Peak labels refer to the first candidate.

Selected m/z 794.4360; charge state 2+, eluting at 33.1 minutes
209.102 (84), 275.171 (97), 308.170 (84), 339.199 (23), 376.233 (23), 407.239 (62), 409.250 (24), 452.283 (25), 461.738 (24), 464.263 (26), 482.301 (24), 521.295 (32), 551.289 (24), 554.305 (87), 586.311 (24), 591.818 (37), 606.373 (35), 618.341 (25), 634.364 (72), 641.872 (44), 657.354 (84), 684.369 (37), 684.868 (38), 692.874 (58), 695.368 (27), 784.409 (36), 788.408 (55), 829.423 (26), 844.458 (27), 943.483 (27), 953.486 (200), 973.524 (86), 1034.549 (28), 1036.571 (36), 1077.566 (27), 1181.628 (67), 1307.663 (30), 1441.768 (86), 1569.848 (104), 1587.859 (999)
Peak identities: b2 (209.102); y3 (275.171); b3 (308.170); b4 (407.239); y6 (554.305); b11++ (586.311); a6 (606.373); b6 (634.364); b13++ (657.354); b14-NH3++ (684.369); b14-NH3++ 13C (684.868); b14++ (692.874); b10 (1034.549); y12 (1181.628); b15 (1441.768); precursor (1587.859)
Potential peptides: {"HAVVNISEAIHAAAGK": "99%"}
PTMs: none
Precursor error: +2.9 ppm
Intensity explained: 66%
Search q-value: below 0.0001
Observed mass: 1586.857 Da
Order taken from the database: H1-A2, N5-I6, S7-I10

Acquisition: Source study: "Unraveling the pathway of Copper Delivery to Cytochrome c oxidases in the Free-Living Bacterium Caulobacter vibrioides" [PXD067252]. The origin of the sample is Caulobacter vibrioides NA1000. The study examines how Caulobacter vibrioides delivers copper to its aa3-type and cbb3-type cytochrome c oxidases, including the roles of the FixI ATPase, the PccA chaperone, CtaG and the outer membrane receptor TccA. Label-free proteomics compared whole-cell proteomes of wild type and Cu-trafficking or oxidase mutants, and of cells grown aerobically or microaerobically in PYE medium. Conditions of this sample: strain: NA1000; material: whole cells. The digestion used trypsin. Instrument used: timsTOF Pro.